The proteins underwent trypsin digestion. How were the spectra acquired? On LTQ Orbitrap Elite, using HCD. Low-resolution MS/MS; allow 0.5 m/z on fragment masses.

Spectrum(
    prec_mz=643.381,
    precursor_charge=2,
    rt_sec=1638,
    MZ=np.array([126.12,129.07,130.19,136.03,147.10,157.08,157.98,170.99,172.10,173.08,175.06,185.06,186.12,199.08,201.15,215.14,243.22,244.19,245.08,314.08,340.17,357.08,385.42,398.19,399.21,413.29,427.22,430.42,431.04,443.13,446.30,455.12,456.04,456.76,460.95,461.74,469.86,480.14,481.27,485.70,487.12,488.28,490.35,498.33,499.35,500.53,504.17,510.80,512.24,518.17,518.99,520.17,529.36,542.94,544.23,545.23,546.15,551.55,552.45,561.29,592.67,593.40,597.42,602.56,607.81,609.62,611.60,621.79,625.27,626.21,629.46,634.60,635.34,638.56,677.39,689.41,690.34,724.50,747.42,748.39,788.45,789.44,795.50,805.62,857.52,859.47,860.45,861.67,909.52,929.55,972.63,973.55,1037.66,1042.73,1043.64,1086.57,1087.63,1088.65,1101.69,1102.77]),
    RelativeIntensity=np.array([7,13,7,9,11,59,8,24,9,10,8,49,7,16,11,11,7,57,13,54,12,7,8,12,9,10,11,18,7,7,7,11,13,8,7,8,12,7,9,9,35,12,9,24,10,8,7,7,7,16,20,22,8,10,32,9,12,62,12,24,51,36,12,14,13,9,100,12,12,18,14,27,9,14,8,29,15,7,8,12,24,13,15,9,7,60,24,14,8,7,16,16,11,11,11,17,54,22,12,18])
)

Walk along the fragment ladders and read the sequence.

Given a precursor m/z of 643.381 and a charge of 2+, the neutral mass equals 1284.747 Da.

y series, C-terminal end first, starting from the mass of water plus a proton (19.018):
y1 147.10: +128.08 = K/Q
y2 244.19: +97.09 = P
y4 504.17: +259.98 = a gap that may be E + M, or F + L/I, or L/I + M(+15.99), or P + Y (this step gives no order)
y5 561.29: +57.12 = G
y6 689.41: +128.12 = K/Q
y7 788.45: +99.04 = V
y8 859.47: +71.02 = A
y9 972.63: +113.16 = L/I
y10 1101.69: +129.06 = E
How far from the last y ion to MH+? 184.06 = a gap that may be A + L/I, or P + S (this step gives no order)

b ions: N-terminus first, starting mass one proton (1.007):
b2 185.06: +184.05 = a gap that may be A + L/I, or P + S (this step gives no order)
b3 314.08: +129.02 = E
b4 427.22: +113.14 = L/I
b5 498.33: +71.11 = A
b6 597.42: +99.09 = V
b? 929.55: +332.13 = residues not identified by this step
Gap from the last b ion to MH+ - H2O: 338.19 = residues not identified by this step

Given the precursor mass, the b ion at 929.55 and the y ion at 504.17 break bonds that are 146.96 apart: a gap consistent with F, or M(+15.99)
Given the precursor mass, the b ion at 929.55 and the y ion at 244.19 break bonds that are 113.02 apart: L/I

Sequence with mass gaps: [gap 184.05]ELAV(K/Q)G[gap 146.96]LP(K/Q). Leu and Ile weigh the same, so both are written L.

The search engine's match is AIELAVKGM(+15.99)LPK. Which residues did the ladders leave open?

AI accounts for the 184.05 gap (calc. 184.121).
M(+15.99) accounts for the 146.96 gap (calc. 147.035).
Whole peptide: calculated 1284.748 Da, measured 1284.747.

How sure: 0.99
Fragment annotation: {"551.55": "y10++", "859.47": "y8", "157.08": "a2", "244.19": "y2", "314.08": "b3", "185.06": "b2", "487.12": "y9++", "544.23": "y5-NH3", "689.41": "y6", "634.60": "prec-H2O++", "498.33": "b5", "788.45": "y7", "860.45": "y8 M+1", "561.29": "y5", "430.42": "y8++", "972.63": "y9", "690.34": "y6 M+1", "129.07": "y1-H2O", "789.44": "y7 M+1", "607.81": "y11++", "1101.69": "y10", "597.42": "b6", "340.17": "y3-NH3", "427.22": "b4", "147.10": "y1", "499.35": "b5 M+1", "545.23": "y5-NH3 M+1", "929.55": "b9", "480.14": "b5-H2O", "504.17": "y4"}